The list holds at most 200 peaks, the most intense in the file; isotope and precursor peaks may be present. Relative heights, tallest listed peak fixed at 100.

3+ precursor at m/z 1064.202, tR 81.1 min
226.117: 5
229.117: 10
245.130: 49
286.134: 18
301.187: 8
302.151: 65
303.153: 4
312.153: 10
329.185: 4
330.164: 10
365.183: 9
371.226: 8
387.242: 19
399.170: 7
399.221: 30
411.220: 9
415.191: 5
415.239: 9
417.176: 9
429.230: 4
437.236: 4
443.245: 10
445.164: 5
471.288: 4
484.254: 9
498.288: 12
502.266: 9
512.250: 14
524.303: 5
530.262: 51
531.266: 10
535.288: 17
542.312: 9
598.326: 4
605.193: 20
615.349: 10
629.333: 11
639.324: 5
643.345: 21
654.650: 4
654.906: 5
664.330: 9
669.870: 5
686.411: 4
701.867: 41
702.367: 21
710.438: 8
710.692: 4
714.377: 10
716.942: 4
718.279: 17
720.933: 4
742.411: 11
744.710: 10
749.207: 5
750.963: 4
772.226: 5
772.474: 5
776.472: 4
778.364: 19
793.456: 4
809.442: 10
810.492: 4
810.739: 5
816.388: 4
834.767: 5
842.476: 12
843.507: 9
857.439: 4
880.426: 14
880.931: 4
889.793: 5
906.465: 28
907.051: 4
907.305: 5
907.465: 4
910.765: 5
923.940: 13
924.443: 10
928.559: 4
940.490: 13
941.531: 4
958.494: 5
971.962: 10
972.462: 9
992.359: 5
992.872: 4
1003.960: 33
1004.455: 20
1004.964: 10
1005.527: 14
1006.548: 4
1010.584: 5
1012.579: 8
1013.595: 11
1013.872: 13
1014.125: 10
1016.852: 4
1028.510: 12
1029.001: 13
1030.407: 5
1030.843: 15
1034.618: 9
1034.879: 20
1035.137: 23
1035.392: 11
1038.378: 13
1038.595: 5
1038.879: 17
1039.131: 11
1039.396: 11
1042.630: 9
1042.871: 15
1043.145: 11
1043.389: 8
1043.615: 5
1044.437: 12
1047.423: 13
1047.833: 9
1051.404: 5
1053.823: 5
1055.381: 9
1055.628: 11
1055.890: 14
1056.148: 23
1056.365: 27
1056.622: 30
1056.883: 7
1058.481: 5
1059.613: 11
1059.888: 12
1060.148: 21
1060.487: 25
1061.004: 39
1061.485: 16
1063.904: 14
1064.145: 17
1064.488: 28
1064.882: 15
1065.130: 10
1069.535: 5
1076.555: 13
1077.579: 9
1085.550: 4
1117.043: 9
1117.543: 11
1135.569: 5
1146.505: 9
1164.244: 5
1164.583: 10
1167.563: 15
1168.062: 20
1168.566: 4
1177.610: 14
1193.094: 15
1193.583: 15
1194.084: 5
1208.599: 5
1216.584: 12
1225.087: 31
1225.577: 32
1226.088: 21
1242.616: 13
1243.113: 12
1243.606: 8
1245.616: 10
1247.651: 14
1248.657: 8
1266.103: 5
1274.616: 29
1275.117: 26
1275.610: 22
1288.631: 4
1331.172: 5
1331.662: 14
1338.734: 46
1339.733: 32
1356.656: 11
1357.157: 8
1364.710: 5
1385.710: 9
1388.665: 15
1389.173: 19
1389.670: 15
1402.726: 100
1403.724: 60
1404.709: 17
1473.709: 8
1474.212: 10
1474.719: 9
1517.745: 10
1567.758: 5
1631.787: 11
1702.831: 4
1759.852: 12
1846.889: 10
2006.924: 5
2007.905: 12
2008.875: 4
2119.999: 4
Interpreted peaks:
226.117  internal PQ
229.117  internal LD
245.130  b2
301.187  y3-CH4SO
302.151  b3
303.153  b3 isotope
312.153  internal DTI-H2O
330.164  internal DTI
365.183  y3
387.242  a4
399.221  internal LGLD
415.239  b4
429.230  internal IVDT
443.245  internal DTII
471.288  y5-CH4SO
502.266  a5
512.250  b5-H2O
530.262  b5
531.266  b5 isotope
535.288  y5
615.349  a6
643.345  b6
664.330  y6
669.870  y13-CH4SO 2+
701.867  y13 2+
702.367  y13 2+ isotope
714.377  y7-CH4SO
742.411  b7
778.364  y7
816.388  y15 2+
857.439  b8
880.426  y17 2+
880.931  y17 2+ isotope
906.465  y8
907.465  y8 isotope
923.940  y18 2+
924.443  y18 2+ isotope
941.531  y9-CH4SO
958.494  b9
971.962  y19-CH4SO 2+
972.462  y19-CH4SO 2+ isotope
1003.960  y19 2+
1004.455  y19 2+ isotope
1004.964  y19 2+ 2nd isotope
1005.527  y9
1076.555  y10
1117.043  y21 2+
1117.543  y21 2+ isotope
1135.569  y22-CH4SO 2+
1167.563  y22 2+
1168.062  y22 2+ isotope
1168.566  y22 2+ 2nd isotope
1177.610  y11
1216.584  y23-NH3 2+
1225.087  y23 2+
1242.616  y24-CH4SO 2+
1243.113  y24-CH4SO 2+ isotope
1243.606  y24-CH4SO 2+ 2nd isotope
1266.103  y24-NH3 2+
1274.616  y24 2+
1275.117  y24 2+ isotope
1275.610  y24 2+ 2nd isotope
1288.631  y12-NH3
1331.172  y25 2+
1331.662  y25 2+ isotope
1338.734  y13-CH4SO
1339.733  y13-CH4SO isotope
1385.710  y13-NH3
1388.665  y26 2+
1389.173  y26 2+ isotope
1389.670  y26 2+ 2nd isotope
1402.726  y13
1403.724  y13 isotope
1404.709  b27-H2O 2+
1473.709  y28 2+
1474.212  y28 2+ isotope
1474.719  y28 2+ 2nd isotope
1517.745  y14
1631.787  y15
1702.831  y16
1759.852  y17
1846.889  y18
2006.924  y19
2119.999  y20
What it could be:
1. MLGLDIVDTIIC[+57.0215]SGANDPQTAVKNEGLM[+15.9949]AK (confidence 99%)
From protein: NADPH-dependent FMN reductase (Moth_0374, Q2RLI1)
Organism: Moorella thermoacetica
Residues the ladder does not order: M1-L2, P18-Q19, G26-L27, M28-K30

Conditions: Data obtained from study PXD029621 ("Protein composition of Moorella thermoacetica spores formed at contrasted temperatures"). The sample was taken from Moorella thermoacetica ATCC 39073. Conditions of this sample: strain: ATCC 39073; material: spores; treatment: sporulation at 55 °C; medium: meat liver agar; extract: total spore protein extract. The proteins had been digested by trypsin. Mass spectrometer Exactive Plus, fragmentation HCD.